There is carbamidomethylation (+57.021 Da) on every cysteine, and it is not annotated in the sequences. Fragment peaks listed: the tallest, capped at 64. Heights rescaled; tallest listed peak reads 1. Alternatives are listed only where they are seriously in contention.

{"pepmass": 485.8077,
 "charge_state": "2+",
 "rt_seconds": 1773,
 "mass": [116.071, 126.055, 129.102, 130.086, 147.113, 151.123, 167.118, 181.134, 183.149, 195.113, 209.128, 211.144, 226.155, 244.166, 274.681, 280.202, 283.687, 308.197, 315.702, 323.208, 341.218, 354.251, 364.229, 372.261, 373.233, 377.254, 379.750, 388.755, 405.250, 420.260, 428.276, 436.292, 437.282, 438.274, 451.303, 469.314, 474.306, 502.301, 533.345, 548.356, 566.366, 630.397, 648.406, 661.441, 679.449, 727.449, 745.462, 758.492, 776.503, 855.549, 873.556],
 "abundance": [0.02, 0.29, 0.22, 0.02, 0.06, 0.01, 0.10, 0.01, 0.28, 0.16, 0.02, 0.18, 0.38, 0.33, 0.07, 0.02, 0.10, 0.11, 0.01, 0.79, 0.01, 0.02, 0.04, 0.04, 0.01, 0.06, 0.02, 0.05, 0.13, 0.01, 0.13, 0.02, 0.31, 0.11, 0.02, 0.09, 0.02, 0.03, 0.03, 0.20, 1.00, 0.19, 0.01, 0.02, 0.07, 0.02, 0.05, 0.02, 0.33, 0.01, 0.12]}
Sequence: PPPLPPKPK
Estimated probability: 0.99
Calculated mass: 969.6011 Da | Observed mass: 969.601 Da | Residues the ladder does not order: none
Identified fragments: 147.113 y1 +K; 244.166 y2 +P; 372.261 y3 +K; 469.314 y4 +P; 566.366 y5 +P; 283.687 y5²⁺; 679.449 y6 +L; 776.503 y7 +P; 388.755 y7²⁺; 873.556 y8 +P; 437.282 y8²⁺; 195.113 b2 +PP; 405.250 b4 +PL; 502.301 b5 +P; 727.449 b7 +PK; 364.229 b7²⁺; 129.102 y1-H2O; 130.086 y1-NH3; 226.155 y2-H2O; 354.251 y3-H2O; 451.303 y4-H2O; 167.118 a2; 377.254 a4; 474.306 a5; 183.149 PL-CO internal; 211.144 PL internal; 308.197 PPL internal; 323.208 PPK internal; 420.260 PPKP internal; 436.292 LPPK internal; 533.345 PLPPK internal; 630.397 PPLPPK internal

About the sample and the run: Biological source: Homo sapiens. The fragments were produced by HCD.